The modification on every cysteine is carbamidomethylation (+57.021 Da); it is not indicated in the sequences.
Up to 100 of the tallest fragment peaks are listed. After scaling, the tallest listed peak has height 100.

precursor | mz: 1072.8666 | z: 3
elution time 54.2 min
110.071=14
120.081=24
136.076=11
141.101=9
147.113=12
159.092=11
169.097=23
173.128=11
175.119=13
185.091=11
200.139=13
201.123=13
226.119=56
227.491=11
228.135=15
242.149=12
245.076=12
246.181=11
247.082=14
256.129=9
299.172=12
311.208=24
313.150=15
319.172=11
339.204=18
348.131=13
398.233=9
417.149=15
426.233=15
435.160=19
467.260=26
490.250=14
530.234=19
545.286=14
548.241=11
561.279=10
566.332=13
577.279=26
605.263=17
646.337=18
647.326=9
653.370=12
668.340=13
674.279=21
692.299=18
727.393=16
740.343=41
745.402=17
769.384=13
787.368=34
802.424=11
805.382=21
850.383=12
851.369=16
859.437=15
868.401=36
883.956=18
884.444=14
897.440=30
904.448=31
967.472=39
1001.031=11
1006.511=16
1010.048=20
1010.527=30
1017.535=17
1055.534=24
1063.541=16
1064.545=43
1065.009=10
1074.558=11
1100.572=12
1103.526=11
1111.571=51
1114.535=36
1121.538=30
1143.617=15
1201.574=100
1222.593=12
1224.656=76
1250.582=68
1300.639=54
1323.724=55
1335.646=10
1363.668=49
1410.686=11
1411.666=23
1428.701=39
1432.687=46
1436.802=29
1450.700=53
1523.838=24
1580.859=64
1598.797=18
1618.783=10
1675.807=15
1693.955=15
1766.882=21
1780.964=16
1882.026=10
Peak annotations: y_1 +K = 147.113 | y_2 +V = 246.181 | y_4 +DE = 490.250 | y_5 +S = 577.279 | y_6 +Y = 740.343 | y_7 +Q = 868.401 | y_8 +V = 967.472 | y_9 +F = 1114.535 | y_10 +S = 1201.574 | y_11 +V = 1300.639 | y_12 +Q = 1428.701 | y_14 +GI = 1598.797 | y_16 +PA = 1766.882 | y_16²⁺ = 883.956 | b_4 = 545.286 | b_5 +T = 646.337 | b_6 +V = 745.402 | b_7 +G = 802.424 | b_8 +G = 859.437 | b_9 +F = 1006.511 | b_10 +D = 1121.538 | b_10²⁺ = 561.279 | b_11 +E = 1250.582 | b_12 +I = 1363.668 | b_13 +S = 1450.700 | b_15 +PA = 1618.783 | b_16 +G = 1675.807 | y_7-H2O = 850.383 | y_7-NH3 = 851.369 | y_12-H2O = 1410.686 | y_12-NH3 = 1411.666 | b_6-H2O = 727.393 | b_10-H2O = 1103.526 | b_13-H2O = 1432.687 | a_11 = 1222.593 | PA-CO internal = 141.101 | PA internal = 169.097 | TV-CO internal = 173.128 | SP internal = 185.091 | QV-CO internal = 200.139 | TV internal = 201.123 | PAG internal = 226.119 | QV internal = 228.135 | IQ internal = 242.149 | DE internal = 245.076 | SPA internal = 256.129 | GIQ internal = 299.172 | SPAG internal = 313.150 | PAGI internal = 339.204 | PAGIQ internal = 467.260 | PAGIQV internal = 566.332 | immonium H = 110.071 | immonium F = 120.081 | immonium Y = 136.076
Putative peptide: FIFHTVGGFDEISPAGIQVSFVQYSDEVK
How sure: high, 99%
PTMs: none | Elemental formula: C150H218N34O45 | Theoretical neutral mass: 3215.5815 Da | Precursor mass error: -1.1 ppm | Share of listed intensity explained: 56% | Bond coverage: 23 of 28 | From protein: Collagen alpha-1(XII) chain (COL12A1, F1N401) | Protein positions: 2347-2375 | Species: Bos taurus | Precursor neutral mass: 3215.578 Da

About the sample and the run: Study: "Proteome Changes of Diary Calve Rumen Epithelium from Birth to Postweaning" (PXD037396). The sample was prepared from Bos taurus. Protein cleavage by trypsin. These are HCD spectra acquired on Q Exactive HF.